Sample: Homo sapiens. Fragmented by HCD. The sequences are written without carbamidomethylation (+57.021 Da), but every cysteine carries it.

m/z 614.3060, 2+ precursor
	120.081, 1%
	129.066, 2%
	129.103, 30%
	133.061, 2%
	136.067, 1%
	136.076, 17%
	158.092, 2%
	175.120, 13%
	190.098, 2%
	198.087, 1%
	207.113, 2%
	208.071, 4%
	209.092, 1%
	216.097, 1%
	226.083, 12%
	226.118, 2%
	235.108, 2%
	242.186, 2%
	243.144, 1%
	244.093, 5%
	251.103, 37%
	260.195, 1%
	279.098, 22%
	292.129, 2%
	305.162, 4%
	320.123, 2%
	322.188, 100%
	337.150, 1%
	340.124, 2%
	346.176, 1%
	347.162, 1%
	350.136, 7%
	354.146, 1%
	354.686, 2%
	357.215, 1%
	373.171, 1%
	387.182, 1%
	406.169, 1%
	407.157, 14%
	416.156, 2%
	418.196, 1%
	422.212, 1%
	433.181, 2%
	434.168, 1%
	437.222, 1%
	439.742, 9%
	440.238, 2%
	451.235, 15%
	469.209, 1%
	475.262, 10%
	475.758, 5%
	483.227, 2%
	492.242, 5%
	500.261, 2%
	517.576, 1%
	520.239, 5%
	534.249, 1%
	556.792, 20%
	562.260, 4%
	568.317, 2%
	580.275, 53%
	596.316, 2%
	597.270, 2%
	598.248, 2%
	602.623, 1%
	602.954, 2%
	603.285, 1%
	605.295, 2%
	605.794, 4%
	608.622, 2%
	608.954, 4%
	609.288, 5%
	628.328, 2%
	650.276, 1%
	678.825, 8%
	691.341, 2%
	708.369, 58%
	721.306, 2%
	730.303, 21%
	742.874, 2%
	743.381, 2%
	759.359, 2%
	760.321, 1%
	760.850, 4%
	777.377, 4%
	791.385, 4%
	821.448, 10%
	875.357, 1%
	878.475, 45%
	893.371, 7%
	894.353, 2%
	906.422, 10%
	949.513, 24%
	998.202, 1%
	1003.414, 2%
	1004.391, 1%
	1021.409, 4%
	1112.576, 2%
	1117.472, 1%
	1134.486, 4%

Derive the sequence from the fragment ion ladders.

With a charge of 2+, the precursor at m/z 614.3060 amounts to 1226.597 Da as a neutral molecule.

Beginning at water plus a proton (19.018), read the y ions from the C-terminus:
y1 175.120: +156.102 = R
y2 322.188: +147.068 = F
y3 451.235: +129.047 = E
y4 580.275: +129.040 = E
y5 708.369: +128.094 = K
y6 821.448: +113.079 = L/I
y7 878.475: +57.027 = G
y8 949.513: +71.038 = A
y9 1112.576: +163.063 = Y
Taking the last y ion from MH+ leaves 115.03 = D

b ladder (N-terminus first), start = proton (1.007):
b2 279.098: +278.091 = a gap that fits D + Y, or F + M, or M + M(+15.99) (order open)
b3 350.136: +71.038 = A
b4 407.157: +57.021 = G
b5 520.239: +113.082 = L/I
b7 777.377: +257.138 = a gap that fits E + K, or R + T (order open)
b8 906.422: +129.045 = E
Last b -> MH+ - H2O (whole peptide): 303.17 = a gap that fits F + R (order open)

The match is DYAGLKEEFR (calculated mass 1226.593 Da). The ladders do not distinguish L from I.

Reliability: firm
What each peak is:
175.120,y1
322.188,y2
451.235,y3
580.275,y4
708.369,y5
354.686,y5^2
821.448,y6
878.475,y7
439.742,y7^2
949.513,y8
475.262,y8^2
1112.576,y9
556.792,y9^2
279.098,b2
350.136,b3
407.157,b4
520.239,b5
777.377,b7
906.422,b8
158.092,y1-17
305.162,y2-17
562.260,y4-18
691.341,y5-17
346.176,y5-17^2
251.103,a2
605.295,precursor-18^2
605.794,precursor-17^2
129.066,internal AG
207.113,internal YA-28
235.108,internal YA
242.186,internal LK
292.129,internal YAG
120.081,imm F
136.076,imm Y